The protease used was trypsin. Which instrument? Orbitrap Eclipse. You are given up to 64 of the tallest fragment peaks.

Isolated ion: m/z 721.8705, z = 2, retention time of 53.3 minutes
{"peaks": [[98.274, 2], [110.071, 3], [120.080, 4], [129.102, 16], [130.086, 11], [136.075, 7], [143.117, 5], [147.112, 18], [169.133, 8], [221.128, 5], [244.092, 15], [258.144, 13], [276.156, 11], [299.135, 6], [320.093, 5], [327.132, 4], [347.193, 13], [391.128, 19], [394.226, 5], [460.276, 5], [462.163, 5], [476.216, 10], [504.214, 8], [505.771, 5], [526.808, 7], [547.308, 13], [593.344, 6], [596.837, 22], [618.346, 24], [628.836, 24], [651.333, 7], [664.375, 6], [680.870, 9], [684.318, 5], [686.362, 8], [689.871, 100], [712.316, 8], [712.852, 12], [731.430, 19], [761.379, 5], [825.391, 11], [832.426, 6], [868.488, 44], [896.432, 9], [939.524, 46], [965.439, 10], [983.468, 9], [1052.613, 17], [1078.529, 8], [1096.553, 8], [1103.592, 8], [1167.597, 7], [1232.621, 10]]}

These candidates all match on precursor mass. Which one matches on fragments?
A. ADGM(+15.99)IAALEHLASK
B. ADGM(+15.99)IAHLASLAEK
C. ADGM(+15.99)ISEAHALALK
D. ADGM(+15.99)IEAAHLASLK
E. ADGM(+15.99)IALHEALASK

Which one? B, ADGM(+15.99)IAHLASLAEK.

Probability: 99%
Peak identities:
110.07,imm H
129.10,y1-H2O
130.09,y1-NH3
147.11,y1
244.09,b3
258.14,y2-H2O
276.16,y2
320.09,int. DGM(+15.99)
327.13,b4-CH4SO
347.19,y3
391.13,b4
460.28,y4
476.22,a5
504.21,b5
526.81,y10^2
547.31,y5
596.84,y12-CH4SO^2
618.35,y6
628.84,y12^2
684.32,a7
689.87,p-CH4SO^2
712.32,b7
731.43,y7
825.39,b8
832.43,b9-CH4SO
868.49,y8
896.43,b9
939.52,y9
983.47,b10
1052.61,y10
1078.53,b11-H2O
1096.55,b11
1103.59,b12-CH4SO
1167.60,b12
1232.62,b13-CH4SO